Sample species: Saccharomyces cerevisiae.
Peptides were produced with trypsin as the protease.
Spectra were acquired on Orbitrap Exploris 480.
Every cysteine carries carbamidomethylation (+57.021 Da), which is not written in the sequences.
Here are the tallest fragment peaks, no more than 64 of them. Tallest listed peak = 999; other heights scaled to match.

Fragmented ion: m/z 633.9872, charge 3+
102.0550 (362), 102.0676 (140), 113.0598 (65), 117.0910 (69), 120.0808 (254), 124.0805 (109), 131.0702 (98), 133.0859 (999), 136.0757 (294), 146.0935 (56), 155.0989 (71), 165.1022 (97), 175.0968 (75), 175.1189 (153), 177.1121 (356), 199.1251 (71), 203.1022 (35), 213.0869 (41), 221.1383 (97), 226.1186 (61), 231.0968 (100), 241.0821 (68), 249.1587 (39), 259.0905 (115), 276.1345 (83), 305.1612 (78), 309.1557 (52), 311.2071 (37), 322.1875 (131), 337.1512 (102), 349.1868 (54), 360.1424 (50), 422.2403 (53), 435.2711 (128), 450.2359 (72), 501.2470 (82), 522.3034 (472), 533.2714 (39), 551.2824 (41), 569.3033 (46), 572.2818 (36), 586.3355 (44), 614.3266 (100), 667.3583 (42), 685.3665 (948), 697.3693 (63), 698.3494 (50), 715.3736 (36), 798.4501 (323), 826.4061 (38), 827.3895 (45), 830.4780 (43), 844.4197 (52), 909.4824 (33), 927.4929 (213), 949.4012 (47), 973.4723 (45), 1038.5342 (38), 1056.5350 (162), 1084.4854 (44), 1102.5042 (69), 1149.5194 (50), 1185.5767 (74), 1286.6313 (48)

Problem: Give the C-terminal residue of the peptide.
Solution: It is arginine (R).

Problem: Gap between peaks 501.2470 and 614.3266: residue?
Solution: Measured gap 113.0796 versus residue mass 113.0841: a match to leucine or isoleucine (L/I).

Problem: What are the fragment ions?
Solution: immonium E 102.0550, immonium F 120.0808, immonium Y 136.0757, y1 175.1189, internal TE-CO 203.1022, internal TE-H2O 213.0869, internal GPA 226.1186, internal TE 231.0968, internal EE-H2O 241.0821, internal EE 259.0905, b2 276.1345, a3 305.1612, y2 322.1875, internal TEE 360.1424, y3 435.2711, b5 501.2470, y4 522.3034, a6 586.3355, b6 614.3266, y5-H2O 667.3583, y5 685.3665, b7-H2O 697.3693, b7-NH3 698.3494, b7 715.3736, y6 798.4501, b8-H2O 826.4061, b8-NH3 827.3895, b8 844.4197, y7-H2O 909.4824, y7 927.4929, y8-H2O 1038.5342, y8 1056.5350, b10-H2O 1084.4854, b10 1102.5042, y9 1185.5767, y10 1286.6313

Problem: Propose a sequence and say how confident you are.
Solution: FQGPALTEEEIYSLFR (high, 99%)

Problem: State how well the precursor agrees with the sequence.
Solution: m/z (calc) = 633.9878; error = -0.9 ppm.

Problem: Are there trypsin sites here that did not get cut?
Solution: None were missed.